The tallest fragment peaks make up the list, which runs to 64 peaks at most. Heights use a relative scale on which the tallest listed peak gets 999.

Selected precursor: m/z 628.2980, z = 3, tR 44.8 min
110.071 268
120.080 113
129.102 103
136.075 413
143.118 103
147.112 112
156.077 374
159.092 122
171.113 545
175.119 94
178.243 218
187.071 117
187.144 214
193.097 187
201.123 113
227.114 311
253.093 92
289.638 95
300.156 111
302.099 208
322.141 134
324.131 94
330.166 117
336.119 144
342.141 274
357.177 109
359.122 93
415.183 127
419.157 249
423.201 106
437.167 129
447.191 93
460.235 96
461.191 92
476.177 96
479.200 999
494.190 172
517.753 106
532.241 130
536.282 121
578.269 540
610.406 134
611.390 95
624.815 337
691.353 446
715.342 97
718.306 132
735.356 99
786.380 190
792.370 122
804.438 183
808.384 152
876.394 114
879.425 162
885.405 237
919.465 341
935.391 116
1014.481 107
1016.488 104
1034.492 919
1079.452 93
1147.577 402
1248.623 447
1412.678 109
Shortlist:
  IGEDGYTIDDILVHDAH (confident, 99%)
PTMs: none
Elemental formula: C82H123N21O30
Calculated mass: 1881.8745 Da
Explained intensity: 73%
Specificity: one end was not made by the enzyme
Residues the ladder does not order: G5-Y6
Fragment annotation:
H immonium 110.071
Y immonium 136.075
a2 143.118
y1 156.077
b2 171.113
internal GE 187.071
y2 227.114
internal HD 253.093
y5²⁺ 289.638
b3 300.156
internal GED 302.099
internal GYT 322.141
y3-H2O 324.131
internal TID 330.166
internal DGY 336.119
y3 342.141
internal GEDG 359.122
b4 415.183
internal VHDA 423.201
internal DGYT 437.167
y8²⁺ 460.235
y4-H2O 461.191
y4 479.200
y9²⁺ 517.753
y5 578.269
y11²⁺ 624.815
y6 691.353
b7-H2O 718.306
y14²⁺ 792.370
y7 804.438
y16-H2O²⁺ 876.394
y16²⁺ 885.405
y8 919.465
y9-H2O 1016.488
y9 1034.492
b10 1079.452
y10 1147.577
y11 1248.623

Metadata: Sample source (organism): Prevotella intermedia ATCC 25611 = DSM 20706. Experimental condition: strain: ATCC 25611. Protein digestion was performed with trypsin. Spectra were acquired by HCD fragmentation; the instrument was Orbitrap Fusion Lumos.